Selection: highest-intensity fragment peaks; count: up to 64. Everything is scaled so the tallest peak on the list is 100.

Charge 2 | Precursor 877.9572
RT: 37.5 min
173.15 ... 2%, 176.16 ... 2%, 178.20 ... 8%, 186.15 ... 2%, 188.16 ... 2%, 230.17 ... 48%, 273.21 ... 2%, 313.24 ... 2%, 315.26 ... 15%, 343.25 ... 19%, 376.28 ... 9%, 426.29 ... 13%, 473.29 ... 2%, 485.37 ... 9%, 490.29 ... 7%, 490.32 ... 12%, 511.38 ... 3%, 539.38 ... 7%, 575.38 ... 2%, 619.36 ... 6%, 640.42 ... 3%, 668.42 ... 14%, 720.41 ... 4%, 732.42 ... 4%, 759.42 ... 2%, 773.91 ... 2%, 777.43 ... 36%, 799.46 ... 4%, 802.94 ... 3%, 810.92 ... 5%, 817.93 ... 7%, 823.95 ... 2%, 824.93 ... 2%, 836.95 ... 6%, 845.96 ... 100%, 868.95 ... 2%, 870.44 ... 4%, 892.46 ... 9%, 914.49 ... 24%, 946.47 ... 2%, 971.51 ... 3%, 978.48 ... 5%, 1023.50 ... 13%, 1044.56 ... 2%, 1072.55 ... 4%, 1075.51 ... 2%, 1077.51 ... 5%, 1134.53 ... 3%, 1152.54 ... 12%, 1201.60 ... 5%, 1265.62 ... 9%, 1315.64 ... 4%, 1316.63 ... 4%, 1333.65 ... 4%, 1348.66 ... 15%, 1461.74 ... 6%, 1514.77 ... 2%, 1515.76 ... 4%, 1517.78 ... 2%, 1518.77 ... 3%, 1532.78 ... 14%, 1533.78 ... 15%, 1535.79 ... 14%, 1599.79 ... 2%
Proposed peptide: [TMT6plex]-LM[Oxidation]IEMDGTENK[TMT6plex] (99%)
Formula: C68[13C]8H129N15[15N]2O25S2
Theoretical neutral mass: 1753.8996 Da
Precursor error: +0.1 ppm
Bonds covered: 10 of 10
Neutral mass: 1753.900 Da
Ions assigned:
173.15 ... 2% = ?, 176.16 ... 2% = ?, 178.20 ... 8% = ?, 186.15 ... 2% = ?, 188.16 ... 2% = ?, 230.17 ... 48% = intact tag, 273.21 ... 2% = ?, 313.24 ... 2% = ?, 315.26 ... 15% = a1, 343.25 ... 19% = b1, 376.28 ... 9% = y1, 426.29 ... 13% = b2-64, 473.29 ... 2% = y2-17, 485.37 ... 9% = ?, 490.29 ... 7% = b2, 490.32 ... 12% = y2, 511.38 ... 3% = ?, 539.38 ... 7% = b3-64, 575.38 ... 2% = a3, 619.36 ... 6% = y3, 640.42 ... 3% = ?, 668.42 ... 14% = b4-64, 720.41 ... 4% = y4, 732.42 ... 4% = b4, 759.42 ... 2% = y5-18, 773.91 ... 2% = ?, 777.43 ... 36% = y5, 799.46 ... 4% = b5-64, 802.94 ... 3% = ?, 810.92 ... 5% = ?, 817.93 ... 7% = ?, 823.95 ... 2% = ?, 824.93 ... 2% = ?, 836.95 ... 6% = ?, 845.96 ... 100% = prec-64^2, 868.95 ... 2% = prec-18^2, 870.44 ... 4% = ?, 892.46 ... 9% = y6, 914.49 ... 24% = b6-64, 946.47 ... 2% = ?, 971.51 ... 3% = b7-64, 978.48 ... 5% = b6, 1023.50 ... 13% = y7, 1044.56 ... 2% = ?, 1072.55 ... 4% = b8-64, 1075.51 ... 2% = ?, 1077.51 ... 5% = ?, 1134.53 ... 3% = y8-18, 1152.54 ... 12% = y8, 1201.60 ... 5% = b9-64, 1265.62 ... 9% = y9, 1315.64 ... 4% = b10-64, 1316.63 ... 4% = ?, 1333.65 ... 4% = ?, 1348.66 ... 15% = y10-64, 1461.74 ... 6% = ?, 1514.77 ... 2% = ?, 1515.76 ... 4% = ?, 1517.78 ... 2% = ?, 1518.77 ... 3% = ?, 1532.78 ... 14% = ?, 1533.78 ... 15% = ?, 1535.79 ... 14% = ?, 1599.79 ... 2% = ?

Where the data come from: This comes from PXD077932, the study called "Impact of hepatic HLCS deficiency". The sample under study is from Mus musculus. Sample conditions: run type: fraction series; material: liver; genotype: Hlcs floxed; time: 24 h fasted; tmt mix: eGFP-injected control and iCre-injected Hlcs liver knockout; fraction: 1. Proteolytic enzyme: trypsin. MS instrument: Orbitrap Fusion Lumos | fragmentation: HCD.